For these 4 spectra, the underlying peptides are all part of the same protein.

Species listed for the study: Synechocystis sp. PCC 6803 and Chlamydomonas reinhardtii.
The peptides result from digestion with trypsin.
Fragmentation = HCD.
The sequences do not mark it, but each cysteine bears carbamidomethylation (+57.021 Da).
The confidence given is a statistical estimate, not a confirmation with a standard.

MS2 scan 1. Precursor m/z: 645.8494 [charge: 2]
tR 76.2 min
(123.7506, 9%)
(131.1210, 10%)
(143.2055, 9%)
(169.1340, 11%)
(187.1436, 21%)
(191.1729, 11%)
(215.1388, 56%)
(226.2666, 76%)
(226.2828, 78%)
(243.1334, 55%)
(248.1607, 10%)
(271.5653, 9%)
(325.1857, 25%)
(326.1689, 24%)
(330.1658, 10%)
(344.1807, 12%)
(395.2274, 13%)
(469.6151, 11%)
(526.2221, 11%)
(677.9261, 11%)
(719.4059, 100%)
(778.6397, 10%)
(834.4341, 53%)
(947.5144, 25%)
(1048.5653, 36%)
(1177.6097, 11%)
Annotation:
ion	m/z
y6	719.4059
a2	215.1388
b2	243.1334
y7	834.4341
y9	1048.5653
y8	947.5144
int PVQ	325.1857
b3-18	326.1689
y3	395.2274
b3	344.1807
y10	1177.6097
int TID	330.1658
y2	248.1607
Leading candidate: IETIDPVQFTK [99%]

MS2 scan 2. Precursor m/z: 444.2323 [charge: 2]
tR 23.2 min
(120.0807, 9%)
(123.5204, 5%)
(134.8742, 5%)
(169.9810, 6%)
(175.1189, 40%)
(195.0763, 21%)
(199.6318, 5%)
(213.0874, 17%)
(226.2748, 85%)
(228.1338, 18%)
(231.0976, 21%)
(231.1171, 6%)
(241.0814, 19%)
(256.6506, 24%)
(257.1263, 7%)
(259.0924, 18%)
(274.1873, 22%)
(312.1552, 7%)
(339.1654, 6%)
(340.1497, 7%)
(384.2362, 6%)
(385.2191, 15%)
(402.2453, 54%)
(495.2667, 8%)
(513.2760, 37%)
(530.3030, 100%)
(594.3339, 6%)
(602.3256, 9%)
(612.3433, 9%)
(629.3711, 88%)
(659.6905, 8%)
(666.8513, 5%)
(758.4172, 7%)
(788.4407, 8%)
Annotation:
ion	m/z
y4	530.3030
y5	629.3711
y3	402.2453
y1	175.1189
y4-17	513.2760
y2	274.1873
a2	231.0976
b2-18	241.0814
b2	259.0924
int VQ	228.1338
y3-17	385.2191
y5-17	612.3433
y6	758.4172
int QQ	257.1263
b3-18	340.1497
y3-18	384.2362
Leading candidate: EEVQQVR [99%]

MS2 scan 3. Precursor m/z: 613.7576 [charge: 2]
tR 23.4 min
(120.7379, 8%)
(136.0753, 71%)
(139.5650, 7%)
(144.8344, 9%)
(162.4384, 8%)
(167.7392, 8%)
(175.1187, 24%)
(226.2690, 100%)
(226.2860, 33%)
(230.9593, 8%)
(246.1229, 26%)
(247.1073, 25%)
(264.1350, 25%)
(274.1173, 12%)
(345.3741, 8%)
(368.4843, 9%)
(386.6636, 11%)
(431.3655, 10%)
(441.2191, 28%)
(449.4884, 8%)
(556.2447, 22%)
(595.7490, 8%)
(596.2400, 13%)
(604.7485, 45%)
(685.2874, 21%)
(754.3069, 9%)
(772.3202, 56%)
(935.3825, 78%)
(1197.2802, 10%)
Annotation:
ion	m/z
y7	935.3825
imm. Y	136.0753
y6	772.3202
prec-18(2+)	604.7485
y3	441.2191
a2	264.1350
y1	175.1187
y4	556.2447
y5	685.2874
b2-18	274.1173
y6(2+)	386.6636
y6-18	754.3069
Leading candidate: QYYSEDHER [99%]

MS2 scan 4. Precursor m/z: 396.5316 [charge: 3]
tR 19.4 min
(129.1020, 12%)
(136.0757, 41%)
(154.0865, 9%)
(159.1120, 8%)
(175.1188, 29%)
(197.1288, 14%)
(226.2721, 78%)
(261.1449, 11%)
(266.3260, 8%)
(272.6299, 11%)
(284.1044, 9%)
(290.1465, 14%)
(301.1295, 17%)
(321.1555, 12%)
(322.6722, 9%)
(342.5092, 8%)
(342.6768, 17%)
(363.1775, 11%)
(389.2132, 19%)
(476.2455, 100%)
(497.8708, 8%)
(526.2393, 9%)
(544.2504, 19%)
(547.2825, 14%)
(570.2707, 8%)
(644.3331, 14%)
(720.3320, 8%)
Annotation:
ion	m/z
y4	476.2455
imm. Y	136.0757
y1	175.1188
b4	544.2504
y3	389.2132
b2	301.1295
y5	547.2825
y6	644.3331
y2	290.1465
b5(2+)	321.1555
b4(2+)	272.6299
b4-18	526.2393
y6(2+)	322.6722
Leading candidate: YHKDPASVDR [99%]

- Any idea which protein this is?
  2-oxoglutarate dehydrogenase, mitochondrial (CHLRE_12g537200v5, A0A2K3D581, Chlamydomonas reinhardtii).

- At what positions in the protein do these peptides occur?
  YHKDPASVDR (70-79), IETIDPVQFTK (232-242), QYYSEDHER (389-397), EEVQQVR (550-556).

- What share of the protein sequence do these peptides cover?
  37/1042 residues (4%).